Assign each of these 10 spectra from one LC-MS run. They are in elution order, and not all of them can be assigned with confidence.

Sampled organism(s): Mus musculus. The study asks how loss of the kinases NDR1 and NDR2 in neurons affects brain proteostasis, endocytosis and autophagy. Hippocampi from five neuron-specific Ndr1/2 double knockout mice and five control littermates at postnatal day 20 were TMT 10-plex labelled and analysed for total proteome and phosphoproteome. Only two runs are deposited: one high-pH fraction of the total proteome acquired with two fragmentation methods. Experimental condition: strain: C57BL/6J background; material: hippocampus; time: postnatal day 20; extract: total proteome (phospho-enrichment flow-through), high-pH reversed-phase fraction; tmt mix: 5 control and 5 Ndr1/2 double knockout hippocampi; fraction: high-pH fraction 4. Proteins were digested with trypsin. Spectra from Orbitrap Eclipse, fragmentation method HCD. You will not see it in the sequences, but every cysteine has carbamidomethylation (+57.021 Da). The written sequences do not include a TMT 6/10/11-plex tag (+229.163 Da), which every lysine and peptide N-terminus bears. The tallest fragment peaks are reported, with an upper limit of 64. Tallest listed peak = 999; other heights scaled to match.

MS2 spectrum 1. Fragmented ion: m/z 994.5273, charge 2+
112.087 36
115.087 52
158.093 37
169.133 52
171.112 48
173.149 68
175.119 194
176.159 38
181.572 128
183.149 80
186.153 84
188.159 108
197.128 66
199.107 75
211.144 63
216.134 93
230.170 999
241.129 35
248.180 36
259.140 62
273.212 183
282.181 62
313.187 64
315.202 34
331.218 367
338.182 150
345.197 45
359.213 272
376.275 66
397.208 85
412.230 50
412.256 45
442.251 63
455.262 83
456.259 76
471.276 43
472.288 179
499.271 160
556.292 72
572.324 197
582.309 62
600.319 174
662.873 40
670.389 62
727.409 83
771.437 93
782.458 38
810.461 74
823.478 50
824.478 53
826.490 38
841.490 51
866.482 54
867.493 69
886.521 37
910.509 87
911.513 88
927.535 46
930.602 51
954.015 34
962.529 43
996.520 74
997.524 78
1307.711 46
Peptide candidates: {"EM(+15.99)GTPLADTPTRPVTR isolated at M+1": 0.80}
Assignments: 112.09 [Imm-R-17], 158.09 [y1-17], 175.12 [y1], 230.17 [whole tag], 259.14 [y2-17], 282.18 [PLA internal], 331.22 [a1], 359.21 [b1], 397.21 [PLAD internal], 442.25 [b2-64], 455.26 [y4-17], 456.26 [TPTR internal], 472.29 [y4], 499.27 [b3-64], 600.32 [b4-64], 810.46 [b6-64], 826.49 [y7], 910.51 [y8-17], 911.51 [y8-17 M+1], 927.54 [y8], 996.52 [b8-64], 997.52 [b8-64 M+1]

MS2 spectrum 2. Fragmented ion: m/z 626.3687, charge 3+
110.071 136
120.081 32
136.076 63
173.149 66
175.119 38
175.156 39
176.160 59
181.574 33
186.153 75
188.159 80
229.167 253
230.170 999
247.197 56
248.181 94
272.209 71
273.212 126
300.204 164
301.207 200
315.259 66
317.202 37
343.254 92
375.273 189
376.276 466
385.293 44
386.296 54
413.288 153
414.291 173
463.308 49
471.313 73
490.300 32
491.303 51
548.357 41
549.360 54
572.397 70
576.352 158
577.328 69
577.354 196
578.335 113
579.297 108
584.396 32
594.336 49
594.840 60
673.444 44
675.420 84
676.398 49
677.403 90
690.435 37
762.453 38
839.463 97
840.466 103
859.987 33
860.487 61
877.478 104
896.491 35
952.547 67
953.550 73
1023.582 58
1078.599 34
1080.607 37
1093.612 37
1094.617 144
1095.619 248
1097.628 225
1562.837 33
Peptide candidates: {"LQITTREDINSK isolated at M+1": 0.90}
Assignments: 230.17 [whole tag], 315.26 [a1], 343.25 [b1], 376.28 [y1], 463.31 [y2], 471.31 [b2], 577.35 [y3], 584.40 [b3], 690.44 [y4]

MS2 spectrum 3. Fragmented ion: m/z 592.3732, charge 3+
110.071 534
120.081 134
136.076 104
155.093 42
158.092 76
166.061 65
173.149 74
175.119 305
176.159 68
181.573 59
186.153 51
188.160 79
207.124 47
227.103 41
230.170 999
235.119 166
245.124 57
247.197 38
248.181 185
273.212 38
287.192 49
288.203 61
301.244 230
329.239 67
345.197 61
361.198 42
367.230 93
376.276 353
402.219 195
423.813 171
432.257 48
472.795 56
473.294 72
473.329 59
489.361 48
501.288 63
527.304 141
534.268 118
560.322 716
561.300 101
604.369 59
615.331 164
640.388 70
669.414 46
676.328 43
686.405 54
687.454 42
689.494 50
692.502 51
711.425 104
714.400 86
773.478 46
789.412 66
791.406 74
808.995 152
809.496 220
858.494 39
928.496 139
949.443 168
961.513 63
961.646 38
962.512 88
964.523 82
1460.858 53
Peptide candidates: {"GDVNVVDLKK isolated at M+1": 0.99}
Assignments: 230.17 [whole tag], 287.19 [b1], 376.28 [y1], 402.22 [b2], 423.81 [y3(2+)], 473.29 [a3], 501.29 [b3], 615.33 [b4], 686.41 [a5], 714.40 [b5], 928.50 [b7], 961.65 [y4]

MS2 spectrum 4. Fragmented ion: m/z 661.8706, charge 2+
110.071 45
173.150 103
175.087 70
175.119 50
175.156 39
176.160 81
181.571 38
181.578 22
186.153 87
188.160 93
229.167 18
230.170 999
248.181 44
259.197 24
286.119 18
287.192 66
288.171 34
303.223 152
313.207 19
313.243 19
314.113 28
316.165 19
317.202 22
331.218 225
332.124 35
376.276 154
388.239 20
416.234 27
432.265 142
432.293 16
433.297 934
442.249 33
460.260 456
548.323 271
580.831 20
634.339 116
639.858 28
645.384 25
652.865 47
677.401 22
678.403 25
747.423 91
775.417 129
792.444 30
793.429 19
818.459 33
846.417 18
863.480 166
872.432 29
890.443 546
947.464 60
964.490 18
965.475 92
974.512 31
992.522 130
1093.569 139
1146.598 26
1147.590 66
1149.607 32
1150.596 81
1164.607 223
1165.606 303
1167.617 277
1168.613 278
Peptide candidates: {"TEW(+15.99)LDGK": 0.45}
Assignments: 230.17 [whole tag], 288.17 [W(+15.99)L-28 internal], 303.22 [a1], 314.11 [EW(+15.99)-18 internal], 316.17 [W(+15.99)L internal], 331.22 [b1], 332.12 [EW(+15.99) internal], 376.28 [y1], 432.27 [a2], 433.30 [y2], 442.25 [b2-18], 460.26 [b2], 548.32 [y3], 634.34 [a3], 652.87 [prec-18(2+)], 747.42 [a4], 775.42 [b4], 863.48 [y5], 872.43 [b5-18], 890.44 [b5], 947.46 [b6], 974.51 [y6-18], 992.52 [y6]

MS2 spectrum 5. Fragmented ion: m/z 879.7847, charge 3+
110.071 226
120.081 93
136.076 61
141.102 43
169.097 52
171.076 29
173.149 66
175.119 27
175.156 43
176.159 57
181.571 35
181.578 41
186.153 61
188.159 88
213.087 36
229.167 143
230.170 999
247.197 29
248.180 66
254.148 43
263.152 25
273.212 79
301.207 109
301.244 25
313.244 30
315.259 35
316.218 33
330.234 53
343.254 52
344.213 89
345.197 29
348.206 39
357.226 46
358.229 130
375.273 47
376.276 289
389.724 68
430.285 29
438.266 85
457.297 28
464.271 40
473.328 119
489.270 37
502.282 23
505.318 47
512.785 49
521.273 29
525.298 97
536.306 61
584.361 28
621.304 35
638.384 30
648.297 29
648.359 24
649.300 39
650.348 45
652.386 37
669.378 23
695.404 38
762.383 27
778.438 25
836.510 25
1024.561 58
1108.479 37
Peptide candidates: {"AHSLGTLDPAFTSTEDLNCK isolated at M+2": 0.85}
Assignments: 110.07 [Imm-H], 120.08 [Imm-F], 230.17 [whole tag], 254.15 [b3-18(2+)], 263.15 [b3(2+)], 273.21 [a1], 301.21 [b1], 348.21 [b5(2+)], 376.28 [y1], 389.72 [b6-18(2+)], 438.27 [b2], 512.79 [b8(2+)], 525.30 [b3], 536.31 [y2], 638.38 [b4], 650.35 [y3], 695.40 [b5], 778.44 [b6-18], 1024.56 [b8]

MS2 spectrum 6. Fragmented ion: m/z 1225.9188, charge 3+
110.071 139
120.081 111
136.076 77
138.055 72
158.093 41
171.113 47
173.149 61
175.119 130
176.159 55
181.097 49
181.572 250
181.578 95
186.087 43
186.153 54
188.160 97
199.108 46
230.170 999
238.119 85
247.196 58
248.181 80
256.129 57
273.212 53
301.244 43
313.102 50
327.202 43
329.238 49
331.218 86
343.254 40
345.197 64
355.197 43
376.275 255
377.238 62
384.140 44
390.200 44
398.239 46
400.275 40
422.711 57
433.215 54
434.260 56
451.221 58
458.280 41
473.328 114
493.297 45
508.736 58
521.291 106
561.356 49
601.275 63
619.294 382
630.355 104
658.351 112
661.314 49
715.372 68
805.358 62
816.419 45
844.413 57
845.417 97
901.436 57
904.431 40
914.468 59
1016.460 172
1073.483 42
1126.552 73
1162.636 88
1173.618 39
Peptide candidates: {"FGSHGEGN(+0.98)GQFNAPTGVAVDSNGNIIVADWGNSR isolated at M+1": 0.90}
Assignments: 110.07 [Imm-H], 120.08 [Imm-F], 158.09 [y1-17], 175.12 [y1], 230.17 [whole tag], 238.12 [PTG-18 internal], 256.13 [PTG internal], 327.20 [GVAV internal], 355.20 [PTGV internal], 377.24 [b1], 398.24 [GNII internal], 422.71 [b6(2+)], 433.22 [y4], 434.26 [b2], 451.22 [b7(2+)], 493.30 [a3], 508.74 [b8(2+)], 521.29 [b3], 601.28 [b10(2+)], 619.29 [y5], 630.36 [a4], 658.35 [b4], 715.37 [b5], 805.36 [y7], 816.42 [a6], 844.41 [b6], 845.42 [b6 M+1], 901.44 [b7], 904.43 [y8], 1016.46 [b8], 1073.48 [b9]

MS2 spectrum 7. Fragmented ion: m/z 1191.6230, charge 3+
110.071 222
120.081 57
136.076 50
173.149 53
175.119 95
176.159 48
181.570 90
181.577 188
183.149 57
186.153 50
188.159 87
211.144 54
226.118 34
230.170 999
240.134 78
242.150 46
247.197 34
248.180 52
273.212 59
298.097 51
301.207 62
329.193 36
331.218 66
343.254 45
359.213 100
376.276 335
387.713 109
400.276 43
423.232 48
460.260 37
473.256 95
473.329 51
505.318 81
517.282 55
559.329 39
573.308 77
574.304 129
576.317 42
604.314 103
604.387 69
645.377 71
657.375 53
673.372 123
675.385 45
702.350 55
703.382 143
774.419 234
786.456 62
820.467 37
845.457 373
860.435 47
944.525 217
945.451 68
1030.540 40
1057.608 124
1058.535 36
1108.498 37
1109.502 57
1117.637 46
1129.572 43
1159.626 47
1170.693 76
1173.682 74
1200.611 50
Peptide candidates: {"ETGSVAAVILVHCGQ(+0.98)LSDSEEQSLQVVEK isolated at M+1": 0.30, "ETGSVAAVILVHCGQLSDSEEQSLQ(+0.98)VVEK isolated at M+1": 0.30, "ETGSVAAVILVHCGQLSDSEEQ(+0.98)SLQVVEK isolated at M+1": 0.25}
Assignments (top candidate): 110.07 [Imm-H], 230.17 [whole tag], 242.15 [VAA internal], 331.22 [a1], 359.21 [b1], 376.28 [y1], 460.26 [b2], 505.32 [y2], 517.28 [b3], 576.32 [a4], 604.31 [b4], 604.39 [y3], 675.39 [a5], 703.38 [b5], 774.42 [b6], 845.46 [b7], 944.53 [b8], 1057.61 [b9], 1170.69 [b10]

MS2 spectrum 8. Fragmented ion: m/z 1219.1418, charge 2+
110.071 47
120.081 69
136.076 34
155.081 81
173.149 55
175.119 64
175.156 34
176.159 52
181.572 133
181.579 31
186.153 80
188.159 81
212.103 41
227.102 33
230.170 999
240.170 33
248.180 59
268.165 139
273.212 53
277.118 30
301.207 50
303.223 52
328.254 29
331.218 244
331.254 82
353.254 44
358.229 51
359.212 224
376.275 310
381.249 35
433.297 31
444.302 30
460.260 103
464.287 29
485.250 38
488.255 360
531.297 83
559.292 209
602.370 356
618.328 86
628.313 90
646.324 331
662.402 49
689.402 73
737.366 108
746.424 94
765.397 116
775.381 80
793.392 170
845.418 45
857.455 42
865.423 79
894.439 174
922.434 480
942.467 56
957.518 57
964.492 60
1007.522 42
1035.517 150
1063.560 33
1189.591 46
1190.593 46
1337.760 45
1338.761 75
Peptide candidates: {"EEASFELPGLLM(+15.99)QGSPEK isolated at M+1": 0.95}
Assignments: 120.08 [Imm-F], 155.08 [PG internal], 227.10 [PE internal], 230.17 [whole tag], 268.17 [LPG internal], 277.12 [FE internal], 331.22 [a1], 359.21 [b1], 376.28 [y1], 381.25 [LPGL internal], 460.26 [a2], 488.26 [b2], 531.30 [a3], 559.29 [b3], 602.37 [y3], 618.33 [a4], 628.31 [b4-18], 646.32 [b4], 689.40 [y4], 746.42 [y5], 765.40 [a5], 775.38 [b5-18], 793.39 [b5], 857.46 [y6-17], 894.44 [a6], 922.43 [b6], 957.52 [y7-64], 1007.52 [a7], 1035.52 [b7], 1189.59 [b9], 1190.59 [b9 M+1], 1337.76 [y11-64], 1338.76 [y11-64 M+1]

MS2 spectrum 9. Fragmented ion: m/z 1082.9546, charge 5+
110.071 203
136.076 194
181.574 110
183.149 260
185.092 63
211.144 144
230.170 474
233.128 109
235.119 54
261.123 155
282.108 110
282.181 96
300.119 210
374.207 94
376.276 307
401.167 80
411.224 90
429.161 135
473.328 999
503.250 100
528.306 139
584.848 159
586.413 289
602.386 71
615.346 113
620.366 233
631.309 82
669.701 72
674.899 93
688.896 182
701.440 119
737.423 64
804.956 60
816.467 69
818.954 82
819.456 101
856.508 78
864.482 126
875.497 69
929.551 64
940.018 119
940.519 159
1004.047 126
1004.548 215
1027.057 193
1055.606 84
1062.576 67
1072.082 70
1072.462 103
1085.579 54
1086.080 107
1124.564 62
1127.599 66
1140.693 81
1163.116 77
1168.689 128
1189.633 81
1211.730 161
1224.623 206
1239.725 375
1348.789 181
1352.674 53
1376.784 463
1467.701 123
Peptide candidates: {"RIEVEQALAHPYLEQYYDPSDEPIAEAPFKFDMELDDLPK isolated at M+1": 0.99}
Assignments: 110.07 [Imm-H], 136.08 [Imm-Y], 183.15 [PI-28 internal], 185.09 [PS internal], 211.14 [PI internal], 230.17 [whole tag], 233.13 [PY-28 internal], 235.12 [HP internal], 261.12 [PY internal], 282.11 [DPS-18 internal], 282.18 [PIA internal], 300.12 [DPS internal], 374.21 [PYL internal], 376.28 [y1], 411.22 [EPIA internal], 429.16 [PSDE internal], 473.33 [y2], 503.25 [PYLE internal], 528.31 [b7(2+)], 584.85 [b8(2+)], 586.41 [y3], 602.39 [PFK internal], 620.37 [b9(2+)], 631.31 [PYLEQ internal], 669.70 [b15(3+)], 688.90 [b10(2+)], 701.44 [y4], 737.42 [b11(2+)], 816.47 [y5], 818.95 [b12(2+)], 819.46 [b12(2+) M+1], 856.51 [b5], 864.48 [PFKFD internal], 875.50 [b13(2+)], 929.55 [y6], 940.02 [b14(2+)], 940.52 [b14(2+) M+1], 1004.05 [b15(2+)], 1004.55 [b15(2+) M+1], 1027.06 [y13(2+)], 1055.61 [b7], 1062.58 [y14(2+)], 1085.58 [b16(2+)], 1086.08 [b16(2+) M+1], 1140.69 [a8], 1168.69 [b8], 1189.63 [y8], 1211.73 [a9], 1224.62 [b18(2+)], 1239.73 [b9], 1348.79 [a10], 1376.78 [b10]

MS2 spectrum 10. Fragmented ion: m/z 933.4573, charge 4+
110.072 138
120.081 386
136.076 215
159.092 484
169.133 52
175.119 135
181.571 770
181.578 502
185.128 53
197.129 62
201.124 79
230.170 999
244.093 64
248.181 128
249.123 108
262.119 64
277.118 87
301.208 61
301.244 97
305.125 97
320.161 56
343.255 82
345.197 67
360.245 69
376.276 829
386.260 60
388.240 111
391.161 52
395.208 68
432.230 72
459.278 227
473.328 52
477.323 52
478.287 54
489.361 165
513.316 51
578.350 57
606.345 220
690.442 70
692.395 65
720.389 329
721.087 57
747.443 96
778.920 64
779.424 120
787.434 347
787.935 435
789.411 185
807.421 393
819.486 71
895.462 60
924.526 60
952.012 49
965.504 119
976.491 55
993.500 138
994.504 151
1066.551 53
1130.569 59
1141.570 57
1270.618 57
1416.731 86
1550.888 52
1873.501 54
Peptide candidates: {"ASAFNSWFENAEEDLTDPVRCNSLEEIK isolated at M+1": 0.90}
Assignments: 120.08 [Imm-F], 159.09 [Imm-W], 169.13 [PV-28 internal], 197.13 [PV internal], 201.12 [SL internal], 230.17 [whole tag], 244.09 [EN internal], 249.12 [FE-28 internal], 262.12 [FN internal], 277.12 [FE internal], 301.21 [b1], 360.25 [a2], 376.28 [y1], 388.24 [b2], 391.16 [FEN internal], 459.28 [b3], 489.36 [y2], 578.35 [a4], 606.35 [b4], 692.40 [a5], 720.39 [b5], 747.44 [y4], 778.92 [y11-17(2+)], 779.42 [a6], 787.43 [y11(2+)], 787.94 [y11(2+) M+1], 789.41 [b6-18], 807.42 [b6], 952.01 [y14(2+)], 965.50 [a7], 993.50 [b7], 994.50 [b7 M+1]